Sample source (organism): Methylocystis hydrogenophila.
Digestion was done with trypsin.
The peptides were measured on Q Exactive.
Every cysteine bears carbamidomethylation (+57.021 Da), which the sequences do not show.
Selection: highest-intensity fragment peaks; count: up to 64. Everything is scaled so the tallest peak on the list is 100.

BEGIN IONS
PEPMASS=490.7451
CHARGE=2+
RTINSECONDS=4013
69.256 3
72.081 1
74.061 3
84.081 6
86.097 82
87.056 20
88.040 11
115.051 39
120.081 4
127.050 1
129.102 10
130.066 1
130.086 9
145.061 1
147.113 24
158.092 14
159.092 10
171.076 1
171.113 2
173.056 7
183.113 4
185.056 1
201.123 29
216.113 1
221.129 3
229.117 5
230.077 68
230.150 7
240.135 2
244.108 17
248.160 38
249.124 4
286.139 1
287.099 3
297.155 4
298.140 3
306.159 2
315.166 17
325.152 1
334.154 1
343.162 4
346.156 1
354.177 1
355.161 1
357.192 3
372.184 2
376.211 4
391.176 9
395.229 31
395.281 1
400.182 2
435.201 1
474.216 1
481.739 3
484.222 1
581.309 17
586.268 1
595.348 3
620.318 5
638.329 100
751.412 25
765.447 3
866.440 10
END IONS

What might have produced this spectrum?
GGDLGWFTK
Reliability: 0.99
Alternatives: none

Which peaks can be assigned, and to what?
74.061 -> immonium T, 84.081 -> immonium K-NH3, 86.097 -> immonium L/I, 87.056 -> a_2+, 88.040 -> immonium D, 115.051 -> b_2+, 120.081 -> immonium F, 129.102 -> y_1-H2O+, 130.086 -> y_1-NH3+, 145.061 -> internal GD-CO, 147.113 -> y_1+, 159.092 -> immonium W, 171.113 -> internal LG, 173.056 -> internal GD, 201.123 -> internal DL-CO, 216.113 -> internal GW-CO, 221.129 -> internal FT-CO, 229.117 -> internal DL, 230.077 -> b_3+, 230.150 -> y_2-H2O+, 244.108 -> internal GW, 248.160 -> y_2+, 249.124 -> internal FT, 286.139 -> internal GDL, 306.159 -> internal WF-CO, 315.166 -> a_4+, 325.152 -> b_4-H2O+, 334.154 -> internal WF, 343.162 -> b_4+, 357.192 -> internal LGW, 376.211 -> y_6++, 391.176 -> internal GWF, 395.229 -> y_3+, 400.182 -> b_5+, 435.201 -> internal WFT, 481.739 -> prec-H2O++, 581.309 -> y_4+, 620.318 -> y_5-H2O+, 638.329 -> y_5+, 751.412 -> y_6+, 866.440 -> y_7+